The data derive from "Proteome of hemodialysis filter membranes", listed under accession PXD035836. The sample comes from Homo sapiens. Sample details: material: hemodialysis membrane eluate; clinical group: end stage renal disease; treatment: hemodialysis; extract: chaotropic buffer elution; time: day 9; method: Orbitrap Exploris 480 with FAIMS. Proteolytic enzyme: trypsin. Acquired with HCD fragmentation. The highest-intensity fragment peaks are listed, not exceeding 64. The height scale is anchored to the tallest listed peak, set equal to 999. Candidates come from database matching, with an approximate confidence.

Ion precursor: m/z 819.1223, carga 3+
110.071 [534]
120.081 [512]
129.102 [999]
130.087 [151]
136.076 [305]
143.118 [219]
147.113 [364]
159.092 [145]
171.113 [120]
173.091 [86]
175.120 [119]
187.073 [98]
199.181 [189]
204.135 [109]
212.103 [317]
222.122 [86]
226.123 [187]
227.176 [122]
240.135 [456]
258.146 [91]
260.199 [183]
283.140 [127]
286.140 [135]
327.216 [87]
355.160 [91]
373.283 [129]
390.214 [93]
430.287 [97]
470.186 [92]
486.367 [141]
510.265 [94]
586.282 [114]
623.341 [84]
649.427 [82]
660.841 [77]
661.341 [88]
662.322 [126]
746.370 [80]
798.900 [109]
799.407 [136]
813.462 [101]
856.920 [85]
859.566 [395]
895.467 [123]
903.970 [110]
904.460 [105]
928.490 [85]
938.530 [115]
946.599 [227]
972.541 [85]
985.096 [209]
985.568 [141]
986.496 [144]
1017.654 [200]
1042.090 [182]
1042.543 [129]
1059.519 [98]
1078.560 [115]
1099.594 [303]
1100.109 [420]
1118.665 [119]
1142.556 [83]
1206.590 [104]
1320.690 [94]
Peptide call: EKDN(+0.98)GIRPPSLETASPLYLLLK - 90%
Mods: deamidation on N4 | Elemental formula: C111H183N27O35 | Theoretical neutral mass: 2454.3370 Da | Precursor mass error: +3.3 ppm | Share of listed intensity explained: 45% | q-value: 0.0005 | Precursor neutral mass: 2454.345 Da | Residues the ladder does not order: E1-K2, N4-A14, P16-L17
Marked peaks: 129.10 y1-H2O; 130.09 y1-NH3; 136.08 immonium Y; 147.11 y1; 240.14 b2-H2O; 258.15 b2; 260.20 y2; 286.14 internal N(+0.98)GI; 327.22 internal GIR; 355.16 b3-H2O; 373.28 y3; 430.29 y7 2+; 470.19 b4-H2O; 486.37 y4; 649.43 y5; 746.37 b14-H2O 2+; 798.90 b15 2+; 799.41 b15 2+ iso1; 859.57 y7; 895.47 b17-NH3 2+; 903.97 b17 2+; 946.60 y8; 1042.09 y19 2+; 1099.59 y20 2+